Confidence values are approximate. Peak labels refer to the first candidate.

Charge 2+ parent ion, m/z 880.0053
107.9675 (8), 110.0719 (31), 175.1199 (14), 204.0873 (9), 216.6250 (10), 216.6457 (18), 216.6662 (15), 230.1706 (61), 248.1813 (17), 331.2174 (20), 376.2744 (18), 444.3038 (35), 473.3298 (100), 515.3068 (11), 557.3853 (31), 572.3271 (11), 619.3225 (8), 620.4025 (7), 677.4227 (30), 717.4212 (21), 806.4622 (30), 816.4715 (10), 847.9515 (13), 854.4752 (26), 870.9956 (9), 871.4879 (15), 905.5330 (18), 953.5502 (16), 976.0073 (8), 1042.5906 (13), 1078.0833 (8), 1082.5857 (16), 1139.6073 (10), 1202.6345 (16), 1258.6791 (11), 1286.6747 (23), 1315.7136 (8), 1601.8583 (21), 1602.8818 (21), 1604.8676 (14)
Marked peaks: 376.2744 is y1 +K(+229.16) | 473.3298 is y2 +P | 620.4025 is y3 +F | 677.4227 is y4 +G | 806.4622 is y5 +E | 905.5330 is y6 +V | 1042.5906 is y7 +H | 1202.6345 is y8 +C(+57.02) | 1315.7136 is y9 +I | 331.2174 is b1 +(+229.16)-T | 444.3038 is b2 +I | 557.3853 is b3 +I | 717.4212 is b4 +C(+57.02) | 854.4752 is b5 +H | 953.5502 is b6 +V | 1082.5857 is b7 +E | 1139.6073 is b8 +G | 1286.6747 is b9 +F | 1258.6791 is a9 | 870.9956 is precursor-H2O++ | 871.4879 is precursor-NH3++ | 110.0719 is imm H | 230.1706 is cleaved tag
Candidates: {"(+229.16)-TIIC(+57.02)HVEGFPK(+229.16)": "99%"}
Modifications: a TMT 6/10/11-plex tag on the N-terminus, carbamidomethylation on C4 and a TMT 6/10/11-plex tag on K11 | Molecular formula: C75[13C]8H133N17[15N]2O20S | Calculated mass: 1757.9904 Da | Mass error: +3.2 ppm | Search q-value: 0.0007 | Measured neutral mass: 1757.996 Da | Order not fixed by the main ion series: none

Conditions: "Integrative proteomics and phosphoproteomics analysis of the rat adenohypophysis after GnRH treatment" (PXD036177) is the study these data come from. Species sampled: Rattus norvegicus. Sample details: material: adenohypophysis; multiplexed conditions: negative control and GnRH (gonadorelin) treated. The proteins had been digested by trypsin. For these measurements the instrument was Q Exactive HF and fragmentation was done by HCD.